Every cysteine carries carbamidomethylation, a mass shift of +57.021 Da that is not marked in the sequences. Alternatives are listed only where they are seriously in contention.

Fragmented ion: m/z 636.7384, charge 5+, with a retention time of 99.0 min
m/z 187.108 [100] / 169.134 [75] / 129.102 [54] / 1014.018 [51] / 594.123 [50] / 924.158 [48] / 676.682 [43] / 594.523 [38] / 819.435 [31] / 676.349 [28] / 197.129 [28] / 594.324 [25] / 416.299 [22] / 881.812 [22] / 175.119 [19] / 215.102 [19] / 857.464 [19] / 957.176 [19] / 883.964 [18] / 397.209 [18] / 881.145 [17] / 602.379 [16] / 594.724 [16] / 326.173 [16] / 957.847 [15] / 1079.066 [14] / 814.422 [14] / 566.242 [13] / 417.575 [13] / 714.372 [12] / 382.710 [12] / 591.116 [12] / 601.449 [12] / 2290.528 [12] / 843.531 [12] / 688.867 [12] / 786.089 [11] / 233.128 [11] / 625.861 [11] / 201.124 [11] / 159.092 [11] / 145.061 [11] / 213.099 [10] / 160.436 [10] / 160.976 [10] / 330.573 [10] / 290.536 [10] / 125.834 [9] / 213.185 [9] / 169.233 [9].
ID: DVPVEALTTVKPYCNEIHAQAQLWLKR
Confidence in the match: fairly confident, 90%
Other possibilities: none
Modified residues: only the fixed ones | Precursor mass error: -1.3 ppm | Share of listed intensity explained: 39% | Backbone bonds with an ion: 10 of 26 | Neutral mass: 3178.656 Da | Order taken from the database: D1-V2, P3-L7, T8-K11, C14-I17, H18-A21, Q22-L23, L25-K26
Identified fragments: 159.092 (immonium W), 175.119 (y1), 187.108 (a2), 215.102 (b2), 326.173 (internal-PVE), 397.209 (internal-PVEA), 416.299 (y3), 417.575 (y10 3+), 602.379 (y4), 625.861 (b12 2+), 676.349 (y16 3+), 676.682 (y16 3+ M+1), 819.435 (y20 3+), 843.531 (y6), 883.964 (y14 2+), 1014.018 (y16 2+)

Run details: The protease here was Asp-N. Spectra were recorded on Orbitrap Exploris 480 using HCD fragmentation.